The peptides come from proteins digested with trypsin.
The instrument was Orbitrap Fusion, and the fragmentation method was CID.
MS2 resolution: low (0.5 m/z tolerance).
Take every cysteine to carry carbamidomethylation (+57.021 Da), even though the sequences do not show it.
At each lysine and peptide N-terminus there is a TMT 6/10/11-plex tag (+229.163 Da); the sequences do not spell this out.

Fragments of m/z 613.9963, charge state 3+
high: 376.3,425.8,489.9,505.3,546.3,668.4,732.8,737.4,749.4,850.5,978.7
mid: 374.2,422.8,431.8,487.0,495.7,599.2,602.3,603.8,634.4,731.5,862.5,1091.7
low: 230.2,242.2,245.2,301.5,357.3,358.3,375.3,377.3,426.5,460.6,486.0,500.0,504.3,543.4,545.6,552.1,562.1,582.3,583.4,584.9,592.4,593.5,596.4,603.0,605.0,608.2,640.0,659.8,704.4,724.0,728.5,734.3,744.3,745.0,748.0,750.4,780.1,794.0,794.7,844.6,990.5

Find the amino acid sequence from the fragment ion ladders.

The neutral mass calculated from the precursor m/z 613.9963 and charge 3+ is 1838.967 Da.

Beginning at water plus a proton (19.018), read the y ions from the C-terminus:
y1 376.3: +357.3 = K(+229.16)
y2 505.3: +129.0 = E
y3 634.4: +129.1 = E
y4 749.4: +115.0 = D
y5 862.5: +113.1 = L/I
y6 990.5: +128.0 = Q
Interval from the last y ion to the full peptide (MH+): 849.5 = a gap of unknown composition

Take a proton (1.007) as the start and read the b series from the N-terminus:
b? 737.4: +736.4 = a gap of unknown composition
b? 850.5: +113.1 = L/I
b? 1091.7: +241.2 = perhaps L/I + Q (order unknown)

So far the sequence reads [736.4]LQLDEEK, with masses in place of the unread parts. Any L could be I.

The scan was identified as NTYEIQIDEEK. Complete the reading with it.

(tmt)-NTYE accounts for the 736.4 gap (calc. 736.359).
Total: 1838.967 Da calculated, 1838.967 Da from the precursor.

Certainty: secure
Interpreted peaks: 546.3 -> b7^2 | 749.4 -> y4 | 376.3 -> y1 | 489.9 -> b6^2 | 505.3 -> y2 | 732.8 -> b10^2 | 737.4 -> b4 | 425.8 -> b5^2 | 668.4 -> b9^2 | 850.5 -> b5 | 431.8 -> y5^2 | 634.4 -> y3 | 1091.7 -> b7 | 862.5 -> y5 | 603.8 -> b8^2 | 731.5 -> y4-H2O | 495.7 -> y6^2 | 487.0 -> y6-H2O^2 | 422.8 -> y5-H2O^2 | 750.4 -> y4 M+1 | 990.5 -> y6 | 377.3 -> y1 M+1 | 724.0 -> b10-H2O^2